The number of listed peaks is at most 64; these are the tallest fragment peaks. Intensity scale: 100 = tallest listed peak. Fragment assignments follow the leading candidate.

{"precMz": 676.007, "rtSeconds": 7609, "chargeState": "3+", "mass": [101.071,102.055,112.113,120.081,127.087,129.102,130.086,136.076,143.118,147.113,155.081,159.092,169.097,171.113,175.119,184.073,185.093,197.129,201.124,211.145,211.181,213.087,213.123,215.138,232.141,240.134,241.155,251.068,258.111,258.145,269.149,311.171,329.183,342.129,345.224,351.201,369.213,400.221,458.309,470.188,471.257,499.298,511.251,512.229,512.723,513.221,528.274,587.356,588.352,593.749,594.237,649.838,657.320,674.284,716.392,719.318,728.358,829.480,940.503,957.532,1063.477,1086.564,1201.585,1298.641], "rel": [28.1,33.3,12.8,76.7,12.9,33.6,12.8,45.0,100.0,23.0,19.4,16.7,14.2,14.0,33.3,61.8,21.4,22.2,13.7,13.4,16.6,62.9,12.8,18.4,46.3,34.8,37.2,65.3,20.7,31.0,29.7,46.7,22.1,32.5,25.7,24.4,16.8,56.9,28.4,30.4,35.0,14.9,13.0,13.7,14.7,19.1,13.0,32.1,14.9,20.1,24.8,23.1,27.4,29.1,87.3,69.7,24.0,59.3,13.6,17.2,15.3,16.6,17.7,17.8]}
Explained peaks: 143.12 = a1, 716.39 = y6, 213.09 = internal-PD, 829.48 = y7, 400.22 = b4, 311.17 = b3-H2O, 232.14 = y2, 471.26 = b5, 240.13 = b2-H2O, 102.06 = Imm-E, 175.12 = y1, 342.13 = internal-PDE, 587.36 = y5, 258.15 = b2, 470.19 = internal-PDEQ, 458.31 = y4, 101.07 = Imm-Q, 657.32 = b7, 345.22 = y3, 728.36 = b8, 649.84 = y11++, 329.18 = b3, 185.09 = internal-PD-CO, 1298.64 = y11, 957.53 = y8, 1086.56 = y9, 169.10 = internal-AP, 171.11 = b1, 940.50 = y8-NH3, 528.27 = b6
Sequence: (+57.02)-LSAAAGEAPDEQLEELLGR
Reliability: fairly high
PTMs: carbamidomethylation on the N-terminus
Elemental formula: C85H140N24O33
Theoretical neutral mass: 2025.0015 Da
Intensity explained: 54%
Bonds covered: 17 of 18
Protein: Uncharacterized protein (D9Q98_009013, A0A9D4YTR0)
Residues: 86-104

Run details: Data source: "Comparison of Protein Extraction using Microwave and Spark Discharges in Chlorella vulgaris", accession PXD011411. The biological source of the sample is Chlorella vulgaris. Pellets bead-homogenised in TRIS/NaCl/TCEP buffer with CHAPS rinse; acetone precipitation, TCEP reduction, iodoacetamide alkylation, trypsin digestion, C18 stage-tip desalting; nano-LC reversed-phase C18 245 min gradient on Q Exactive, DDA Top10 HCD, label-free. Enzymatic digestion was performed using trypsin. Instrument = Q Exactive; fragmentation = HCD.